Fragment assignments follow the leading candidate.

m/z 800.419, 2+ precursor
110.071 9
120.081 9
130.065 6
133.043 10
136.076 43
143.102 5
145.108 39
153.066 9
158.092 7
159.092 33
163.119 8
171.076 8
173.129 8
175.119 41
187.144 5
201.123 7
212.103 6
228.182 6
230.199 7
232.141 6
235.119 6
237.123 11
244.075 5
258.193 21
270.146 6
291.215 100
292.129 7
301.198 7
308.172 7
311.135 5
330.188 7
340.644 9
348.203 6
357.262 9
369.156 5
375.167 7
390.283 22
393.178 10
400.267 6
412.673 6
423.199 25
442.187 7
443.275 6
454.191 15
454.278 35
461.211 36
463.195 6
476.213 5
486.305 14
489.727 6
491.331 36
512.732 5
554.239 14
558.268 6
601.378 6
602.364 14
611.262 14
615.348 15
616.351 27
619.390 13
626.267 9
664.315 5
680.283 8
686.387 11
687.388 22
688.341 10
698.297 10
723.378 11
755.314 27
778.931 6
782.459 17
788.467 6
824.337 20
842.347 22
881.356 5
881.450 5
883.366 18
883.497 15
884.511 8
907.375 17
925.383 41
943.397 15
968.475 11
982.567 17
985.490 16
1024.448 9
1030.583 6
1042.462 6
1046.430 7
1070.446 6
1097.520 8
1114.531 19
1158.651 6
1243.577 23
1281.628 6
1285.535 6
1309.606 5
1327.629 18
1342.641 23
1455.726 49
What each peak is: {"y1+": 291.215, "y7+": 985.490, "y8+": 1114.531, "y9+": 1243.577, "y10+": 1342.641, "b1+": 258.193, "b2+": 357.262, "b3+": 486.305, "b4+": 615.348, "b5+": 686.387, "a1+": 230.199, "immonium C(cam)": 133.043, "whole tag": 145.108}
Proposed sequence: [iTRAQ4plex]-LVEEAIQC[Carbamidomethyl]AEK[iTRAQ4plex] + a sodium ion in place of a proton (+21.982 Da) (site open) [90%]
Observed mass: 1598.823 Da

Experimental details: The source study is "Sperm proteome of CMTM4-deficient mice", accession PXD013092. The biological source of the sample is Mus musculus. Recorded for this sample: material: sperm; itraq mix: Cmtm4 knockout and wild type. Digestion protease: trypsin. The mass spectrometer used for acquisition was Q Exactive.